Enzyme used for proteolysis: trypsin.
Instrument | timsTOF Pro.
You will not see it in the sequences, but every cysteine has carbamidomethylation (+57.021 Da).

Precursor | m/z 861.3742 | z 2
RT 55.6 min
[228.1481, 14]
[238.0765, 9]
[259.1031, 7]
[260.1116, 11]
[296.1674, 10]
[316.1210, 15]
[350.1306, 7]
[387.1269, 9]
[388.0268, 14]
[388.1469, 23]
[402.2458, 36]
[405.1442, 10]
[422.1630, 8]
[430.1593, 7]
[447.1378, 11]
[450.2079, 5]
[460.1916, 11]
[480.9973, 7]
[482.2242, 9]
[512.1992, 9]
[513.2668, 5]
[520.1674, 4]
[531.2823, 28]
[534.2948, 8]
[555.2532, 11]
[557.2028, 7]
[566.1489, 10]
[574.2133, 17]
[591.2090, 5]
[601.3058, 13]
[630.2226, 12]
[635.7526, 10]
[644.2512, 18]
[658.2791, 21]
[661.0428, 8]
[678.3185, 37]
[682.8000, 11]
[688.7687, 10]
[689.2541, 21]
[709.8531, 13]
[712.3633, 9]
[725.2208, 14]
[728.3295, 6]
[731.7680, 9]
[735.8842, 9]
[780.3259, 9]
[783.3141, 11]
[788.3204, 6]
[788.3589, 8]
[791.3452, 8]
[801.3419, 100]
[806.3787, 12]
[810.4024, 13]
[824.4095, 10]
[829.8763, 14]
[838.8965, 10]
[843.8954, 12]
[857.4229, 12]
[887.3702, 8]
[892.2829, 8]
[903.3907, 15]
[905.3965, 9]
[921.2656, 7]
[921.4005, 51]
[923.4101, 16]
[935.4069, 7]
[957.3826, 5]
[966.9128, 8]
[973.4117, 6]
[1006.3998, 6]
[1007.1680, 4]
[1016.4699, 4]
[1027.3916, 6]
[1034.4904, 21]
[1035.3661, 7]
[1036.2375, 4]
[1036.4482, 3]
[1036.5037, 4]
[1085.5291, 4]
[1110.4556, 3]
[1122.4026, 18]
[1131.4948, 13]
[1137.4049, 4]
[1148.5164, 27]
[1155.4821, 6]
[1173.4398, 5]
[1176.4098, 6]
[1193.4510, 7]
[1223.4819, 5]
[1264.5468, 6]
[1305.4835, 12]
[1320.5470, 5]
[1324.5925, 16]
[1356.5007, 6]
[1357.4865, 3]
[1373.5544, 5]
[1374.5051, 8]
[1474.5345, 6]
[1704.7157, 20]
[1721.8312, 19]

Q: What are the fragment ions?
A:
801.3419: b7+
921.4005: y8+
678.3185: y6+
402.2458: y4+
531.2823: y5+
1148.5164: y10+
388.1469: b3+
1034.4904: y9+
574.2133: b5+
903.3907: y8-H2O+
1131.4948: y10-NH3+
806.3787: y7+
783.3141: b7-H2O+
1374.5051: b12-NH3+
788.3589: y7-H2O+
259.1031: b2+
1027.3916: b9-NH3+
1173.4398: b10-H2O+
513.2668: y5-H2O+
1373.5544: b12-H2O+
520.1674: int. DQM[+15.9949]E
1016.4699: y9-H2O+

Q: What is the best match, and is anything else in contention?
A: [-17.0265]-QFEADNIDQM[+15.9949]EAVGR 0.99

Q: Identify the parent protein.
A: Stress response kinase A (srkA, Q8X8H9), residues 113 to 127.

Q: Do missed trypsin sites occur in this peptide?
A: It has none.